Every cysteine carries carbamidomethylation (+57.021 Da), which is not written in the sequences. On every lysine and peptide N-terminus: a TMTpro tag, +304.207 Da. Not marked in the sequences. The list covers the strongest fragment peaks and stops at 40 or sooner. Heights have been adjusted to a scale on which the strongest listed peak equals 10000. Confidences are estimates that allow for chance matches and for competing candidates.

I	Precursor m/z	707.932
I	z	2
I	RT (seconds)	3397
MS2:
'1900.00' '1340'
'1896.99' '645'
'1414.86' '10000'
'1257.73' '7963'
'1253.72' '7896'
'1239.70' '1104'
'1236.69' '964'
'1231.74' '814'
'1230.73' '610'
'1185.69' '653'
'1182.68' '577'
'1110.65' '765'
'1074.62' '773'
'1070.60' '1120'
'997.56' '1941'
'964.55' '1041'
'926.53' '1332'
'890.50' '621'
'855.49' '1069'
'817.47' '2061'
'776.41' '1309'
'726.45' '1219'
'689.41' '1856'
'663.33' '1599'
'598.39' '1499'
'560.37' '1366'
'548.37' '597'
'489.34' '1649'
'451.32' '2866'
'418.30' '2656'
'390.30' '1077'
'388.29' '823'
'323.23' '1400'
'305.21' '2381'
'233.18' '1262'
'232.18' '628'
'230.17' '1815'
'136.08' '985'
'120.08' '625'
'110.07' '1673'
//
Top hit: LAAEQFK
P(correct): 99%
Mods: only the fixed ones; Elemental formula: C53[13C]14H109N11[15N]4O17; Calculated mass: 1413.8477 Da; Explained intensity: 48%; Observed mass: 1413.849 Da; Residues the ladder does not order: none
Ion assignments: 120.08: Imm-F, 305.21: tag ion, 390.30: a1, 418.30: b1, 451.32: y1, 489.34: b2, 560.37: b3, 598.39: y2, 689.41: b4, 726.45: y3, 817.47: b5, 855.49: y4, 926.53: y5, 964.55: b6, 997.56: y6, 1414.86: prec

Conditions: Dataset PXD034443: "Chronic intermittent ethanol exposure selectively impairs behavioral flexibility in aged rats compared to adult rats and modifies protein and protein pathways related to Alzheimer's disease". The sample under study is from Rattus norvegicus. Sample conditions: material: hippocampus; time: aged (70 weeks old at start); tmt mix: ethanol gavage and water gavage rats; fraction: 8. Digested with trypsin. Instrument | Q Exactive HF.